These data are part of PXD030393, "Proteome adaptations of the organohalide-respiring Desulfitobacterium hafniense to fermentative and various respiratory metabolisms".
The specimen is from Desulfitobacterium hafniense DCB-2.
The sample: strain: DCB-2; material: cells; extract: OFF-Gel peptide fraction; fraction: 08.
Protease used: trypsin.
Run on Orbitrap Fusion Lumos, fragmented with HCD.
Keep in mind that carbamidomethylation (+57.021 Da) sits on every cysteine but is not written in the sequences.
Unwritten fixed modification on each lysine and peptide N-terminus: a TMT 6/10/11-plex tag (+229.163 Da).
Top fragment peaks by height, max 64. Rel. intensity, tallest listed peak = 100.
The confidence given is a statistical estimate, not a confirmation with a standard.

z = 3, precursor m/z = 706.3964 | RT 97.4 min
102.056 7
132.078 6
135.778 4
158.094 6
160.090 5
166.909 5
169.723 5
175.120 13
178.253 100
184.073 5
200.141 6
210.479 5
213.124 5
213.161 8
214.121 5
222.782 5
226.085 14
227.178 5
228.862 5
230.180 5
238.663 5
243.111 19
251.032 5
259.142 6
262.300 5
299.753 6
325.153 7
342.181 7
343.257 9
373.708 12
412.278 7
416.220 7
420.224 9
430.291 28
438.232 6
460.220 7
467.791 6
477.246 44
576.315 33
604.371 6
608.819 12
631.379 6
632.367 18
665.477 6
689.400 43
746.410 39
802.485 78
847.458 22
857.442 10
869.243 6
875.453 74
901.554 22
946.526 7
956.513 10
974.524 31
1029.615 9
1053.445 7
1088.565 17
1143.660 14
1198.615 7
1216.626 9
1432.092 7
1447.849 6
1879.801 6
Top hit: LSW[Oxidation]NEVNQVILVGGSTR (prob. 90%)
Modified residues: oxidation on W3
Chemical formula: C90[13C]4H154N25[15N]O29
Theoretical neutral mass: 2116.1480 Da
Error: +9.2 ppm
Cleavages seen: 14 of 16
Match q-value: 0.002
Taxon: Desulfitobacterium hafniense
Precursor neutral mass: 2116.167 Da
Order not shown by the fragments: G14-T16
Matched peaks: 802.485 = y8 | 875.453 = b5 | 477.246 = y5 | 689.400 = y7 | 746.410 = b4 | 576.315 = y6 | 974.524 = b6 | 430.291 = b2 | 847.458 = a5 | 901.554 = y9 | 243.111 = int NQ | 632.367 = b3 | 1088.565 = b7 | 1143.660 = y11 | 175.120 = y1 | 857.442 = b5-H2O | 956.513 = b6-H2O | 343.257 = b1 | 420.224 = y4 | 1216.626 = b8 | 1029.615 = y10 | 213.161 = int VI | 342.181 = int VNQ | 102.056 = immonium E | 460.220 = y5-NH3 | 946.526 = a6 | 412.278 = b2-H2O | 1198.615 = b8-H2O | 259.142 = y2-NH3 | 158.094 = y1-NH3 | 604.371 = a3 | 214.121 = int VN | 227.178 = int IL